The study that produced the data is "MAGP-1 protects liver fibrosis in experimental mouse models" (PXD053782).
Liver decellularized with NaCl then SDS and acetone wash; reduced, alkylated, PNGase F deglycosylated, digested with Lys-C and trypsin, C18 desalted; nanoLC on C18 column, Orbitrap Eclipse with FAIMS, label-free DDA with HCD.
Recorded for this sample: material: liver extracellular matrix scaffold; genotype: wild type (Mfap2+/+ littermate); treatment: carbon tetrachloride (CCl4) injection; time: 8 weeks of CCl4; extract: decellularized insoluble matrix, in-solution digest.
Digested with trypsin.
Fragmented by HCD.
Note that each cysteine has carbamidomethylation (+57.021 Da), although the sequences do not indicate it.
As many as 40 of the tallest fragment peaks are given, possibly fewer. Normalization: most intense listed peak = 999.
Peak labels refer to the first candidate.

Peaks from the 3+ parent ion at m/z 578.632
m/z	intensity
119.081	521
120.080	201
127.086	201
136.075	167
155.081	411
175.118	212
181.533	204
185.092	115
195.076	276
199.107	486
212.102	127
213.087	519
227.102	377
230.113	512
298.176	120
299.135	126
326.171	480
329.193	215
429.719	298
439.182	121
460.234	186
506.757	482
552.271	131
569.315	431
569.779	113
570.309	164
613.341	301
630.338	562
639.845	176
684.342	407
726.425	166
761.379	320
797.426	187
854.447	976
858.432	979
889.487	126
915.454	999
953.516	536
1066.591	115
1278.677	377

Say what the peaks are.
175.118 is y1 +R | 569.315 is y5 | 684.342 is y6 +D | 797.426 is y7 +L | 854.447 is y8 +G | 953.516 is y9 +V | 1066.591 is y10 +I | 1278.677 is y12 +PD | 639.845 is y12 2+ | 230.113 is b2 +TQ | 212.102 is b2-H2O | 213.087 is b2-NH3 | 439.182 is b4-NH3 | 326.171 is int. PDI

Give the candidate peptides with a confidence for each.
TQPEPDIVGLDSGHIR
Confidence in the match: 99%